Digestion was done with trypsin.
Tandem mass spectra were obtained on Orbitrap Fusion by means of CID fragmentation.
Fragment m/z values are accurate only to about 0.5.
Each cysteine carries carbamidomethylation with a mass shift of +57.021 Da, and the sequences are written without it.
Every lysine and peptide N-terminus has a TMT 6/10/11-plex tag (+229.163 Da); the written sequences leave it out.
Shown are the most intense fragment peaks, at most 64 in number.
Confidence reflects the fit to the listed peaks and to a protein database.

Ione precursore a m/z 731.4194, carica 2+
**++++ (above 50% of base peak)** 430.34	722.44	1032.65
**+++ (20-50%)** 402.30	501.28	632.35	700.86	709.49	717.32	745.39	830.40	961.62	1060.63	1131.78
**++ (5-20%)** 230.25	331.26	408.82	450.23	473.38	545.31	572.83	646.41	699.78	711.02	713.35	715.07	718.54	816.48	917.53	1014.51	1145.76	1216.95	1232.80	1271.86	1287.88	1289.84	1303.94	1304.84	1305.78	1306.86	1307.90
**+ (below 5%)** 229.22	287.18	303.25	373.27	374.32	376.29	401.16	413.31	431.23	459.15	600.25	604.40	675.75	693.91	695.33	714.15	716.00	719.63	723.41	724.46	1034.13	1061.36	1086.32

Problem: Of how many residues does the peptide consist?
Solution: The peptide has 12 residues.

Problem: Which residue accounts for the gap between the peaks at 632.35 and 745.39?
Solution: They sit 113.04 apart, and that matches leucine or isoleucine (L/I) (residue mass 113.08).

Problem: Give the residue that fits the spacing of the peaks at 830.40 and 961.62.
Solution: A gap of 131.22 fits methionine (M), residue mass 131.04.

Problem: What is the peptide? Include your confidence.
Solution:
1. TAVMIATDLAAR (0.99)

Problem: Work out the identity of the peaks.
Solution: 430.34 = y4; 545.31 = y5; 646.41 = y6; 717.32 = y7; 830.40 = y8; 961.62 = y9; 1060.63 = y10; 1131.78 = y11; 331.26 = b1; 402.30 = b2; 501.28 = b3; 632.35 = b4; 745.39 = b5; 816.48 = b6; 917.53 = b7; 1032.65 = b8; 1145.76 = b9; 1216.95 = b10; 1287.88 = b11; 229.22 = y2-NH3; 413.31 = y4-NH3; 1014.51 = b8-H2O; 303.25 = a1; 374.32 = a2; 473.38 = a3; 604.40 = a4; 722.44 = precursor-H2O²⁺; 431.23 = y4 iso1

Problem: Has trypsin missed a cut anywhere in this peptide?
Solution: No missed sites.